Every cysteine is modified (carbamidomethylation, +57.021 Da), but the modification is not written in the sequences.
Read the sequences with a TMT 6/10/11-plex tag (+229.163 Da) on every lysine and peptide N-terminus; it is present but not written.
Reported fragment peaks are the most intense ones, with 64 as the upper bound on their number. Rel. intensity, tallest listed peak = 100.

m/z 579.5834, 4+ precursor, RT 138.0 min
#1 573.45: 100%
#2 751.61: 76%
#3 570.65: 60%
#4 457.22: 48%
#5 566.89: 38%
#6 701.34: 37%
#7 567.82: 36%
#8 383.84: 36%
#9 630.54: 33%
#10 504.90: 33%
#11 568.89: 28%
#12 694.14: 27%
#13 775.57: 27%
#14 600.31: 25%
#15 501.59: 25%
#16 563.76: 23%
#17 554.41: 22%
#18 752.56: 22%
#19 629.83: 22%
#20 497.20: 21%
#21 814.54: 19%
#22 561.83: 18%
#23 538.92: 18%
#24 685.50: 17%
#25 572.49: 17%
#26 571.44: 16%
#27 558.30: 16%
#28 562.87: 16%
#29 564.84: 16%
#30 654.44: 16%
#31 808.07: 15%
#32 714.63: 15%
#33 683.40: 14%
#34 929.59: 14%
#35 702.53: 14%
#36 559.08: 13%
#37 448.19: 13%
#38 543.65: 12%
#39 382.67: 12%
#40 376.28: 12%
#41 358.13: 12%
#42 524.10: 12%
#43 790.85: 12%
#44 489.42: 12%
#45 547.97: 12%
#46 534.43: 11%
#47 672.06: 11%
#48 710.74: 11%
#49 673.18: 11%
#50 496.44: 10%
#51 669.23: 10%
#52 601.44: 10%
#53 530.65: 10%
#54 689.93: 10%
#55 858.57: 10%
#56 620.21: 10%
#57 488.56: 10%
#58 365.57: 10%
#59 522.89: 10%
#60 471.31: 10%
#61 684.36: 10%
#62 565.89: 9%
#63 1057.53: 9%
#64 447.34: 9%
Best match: QLETIDQLHLEYAKR
Chance of being right: 0.99
PTMs: only the fixed ones
Calculated mass: 2314.3051 Da
Intensity explained: 41%
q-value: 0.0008
Neutral mass: 2314.304 Da
Residues whose order the peaks leave open: L10-E11, Y12-R15
Peak assignments:
#1 573.45: 100% "y_7²⁺"
#2 751.61: 76% "y_10²⁺"
#3 570.65: 60% "unassigned"
#4 457.22: 48% "unassigned"
#5 566.89: 38% "unassigned"
#6 701.34: 37% "b_4"
#7 567.82: 36% "unassigned"
#8 383.84: 36% "y_4²⁺"
#9 630.54: 33% "unassigned"
#10 504.90: 33% "y_6²⁺"
#11 568.89: 28% "unassigned"
#12 694.14: 27% "y_9²⁺"
#13 775.57: 27% "b_11²⁺"
#14 600.31: 25% "b_3"
#15 501.59: 25% "unassigned"
#16 563.76: 23% "unassigned"
#17 554.41: 22% "unassigned"
#18 752.56: 22% "unassigned"
#19 629.83: 22% "y_8²⁺"
#20 497.20: 21% "unassigned"
#21 814.54: 19% "b_5"
#22 561.83: 18% "unassigned"
#23 538.92: 18% "unassigned"
#24 685.50: 17% "unassigned"
#25 572.49: 17% "unassigned"
#26 571.44: 16% "unassigned"
#27 558.30: 16% "unassigned"
#28 562.87: 16% "unassigned"
#29 564.84: 16% "unassigned"
#30 654.44: 16% "b_9²⁺"
#31 808.07: 15% "y_11²⁺"
#32 714.63: 15% "unassigned"
#33 683.40: 14% "b_4-H2O"
#34 929.59: 14% "b_6"
#35 702.53: 14% "b_4 13C"
#36 559.08: 13% "unassigned"
#37 448.19: 13% "unassigned"
#38 543.65: 12% "unassigned"
#39 382.67: 12% "unassigned"
#40 376.28: 12% "unassigned"
#41 358.13: 12% "b_1"
#42 524.10: 12% "unassigned"
#43 790.85: 12% "unassigned"
#44 489.42: 12% "unassigned"
#45 547.97: 12% "unassigned"
#46 534.43: 11% "unassigned"
#47 672.06: 11% "unassigned"
#48 710.74: 11% "unassigned"
#49 673.18: 11% "unassigned"
#50 496.44: 10% "unassigned"
#51 669.23: 10% "unassigned"
#52 601.44: 10% "b_3 13C"
#53 530.65: 10% "unassigned"
#54 689.93: 10% "unassigned"
#55 858.57: 10% "y_12²⁺"
#56 620.21: 10% "unassigned"
#57 488.56: 10% "unassigned"
#58 365.57: 10% "unassigned"
#59 522.89: 10% "unassigned"
#60 471.31: 10% "b_2"
#61 684.36: 10% "unassigned"
#62 565.89: 9% "unassigned"
#63 1057.53: 9% "b_7"
#64 447.34: 9% "unassigned"

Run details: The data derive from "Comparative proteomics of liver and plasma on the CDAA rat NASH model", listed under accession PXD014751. The sample was taken from Rattus norvegicus. Experimental condition: strain: Han Wistar (RjHan:WI); time: 12 weeks on diet; diet: CDAA and CSAA animals mixed in one TMT plex. The sample was digested using trypsin. Instrument used: Orbitrap Fusion Lumos. Fragmentation used: CID. Low-resolution MS/MS; allow 0.5 m/z on fragment masses.